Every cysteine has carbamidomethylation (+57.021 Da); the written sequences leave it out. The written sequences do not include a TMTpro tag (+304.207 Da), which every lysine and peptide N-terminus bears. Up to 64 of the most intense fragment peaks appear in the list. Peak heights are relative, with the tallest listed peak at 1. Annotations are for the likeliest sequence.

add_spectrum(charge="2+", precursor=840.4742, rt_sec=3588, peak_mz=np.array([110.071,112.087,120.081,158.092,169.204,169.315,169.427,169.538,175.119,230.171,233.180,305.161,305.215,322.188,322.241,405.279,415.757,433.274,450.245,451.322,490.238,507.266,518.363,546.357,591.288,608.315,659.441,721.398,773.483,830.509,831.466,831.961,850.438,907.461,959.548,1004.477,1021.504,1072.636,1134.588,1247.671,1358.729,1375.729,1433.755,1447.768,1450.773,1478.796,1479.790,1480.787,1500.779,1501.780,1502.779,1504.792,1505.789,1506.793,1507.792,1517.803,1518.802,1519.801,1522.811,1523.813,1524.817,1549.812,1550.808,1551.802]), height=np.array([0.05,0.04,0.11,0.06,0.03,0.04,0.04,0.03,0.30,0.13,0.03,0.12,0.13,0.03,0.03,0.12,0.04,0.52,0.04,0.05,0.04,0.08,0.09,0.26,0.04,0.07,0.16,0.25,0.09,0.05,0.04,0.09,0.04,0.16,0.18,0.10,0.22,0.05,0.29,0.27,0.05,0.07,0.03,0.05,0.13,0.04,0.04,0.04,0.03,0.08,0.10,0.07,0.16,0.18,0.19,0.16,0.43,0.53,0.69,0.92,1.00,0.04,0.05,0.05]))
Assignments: 175.119 -> y1 +R, 322.188 -> y2 +F, 450.245 -> y4 +GA, 507.266 -> y5 +G, 608.315 -> y6 +T, 721.398 -> y7 +L, 850.438 -> y8 +E, 907.461 -> y9 +G, 1021.504 -> y10 +N, 1134.588 -> y11 +L, 1247.671 -> y12 +I, 433.274 -> b1 +Q, 546.357 -> b2 +I, 659.441 -> b3 +L, 773.483 -> b4 +N, 830.509 -> b5 +G, 959.548 -> b6 +E, 1072.636 -> b7 +L, 158.092 -> y1-NH3, 305.161 -> y2-NH3, 490.238 -> y5-NH3, 591.288 -> y6-NH3, 1004.477 -> y10-NH3, 405.279 -> a1, 518.363 -> a2, 831.466 -> precursor-H2O++, 831.961 -> precursor-NH3++, 112.087 -> immonium R-NH3, 120.081 -> immonium F, 305.215 -> cleaved tag
Leading candidate: QILNGELTGGAFR 99%
Elemental formula: C68[13C]7H123N19[15N]2O22
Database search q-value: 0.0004
Protein match: Oxysterol-binding protein-related protein 6 (OSBPL6, Q9BZF3)
Location: 540-552
Protein's organism: Homo sapiens

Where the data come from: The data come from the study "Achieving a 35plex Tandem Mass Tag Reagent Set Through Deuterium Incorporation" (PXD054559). Sampled organism(s): Homo sapiens. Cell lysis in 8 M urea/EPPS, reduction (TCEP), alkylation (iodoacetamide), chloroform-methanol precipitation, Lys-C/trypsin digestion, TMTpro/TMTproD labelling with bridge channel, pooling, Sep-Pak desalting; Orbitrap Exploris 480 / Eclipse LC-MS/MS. Experimental condition: material: cells. Proteins were proteolysed with trypsin. Fragmentation type: HCD.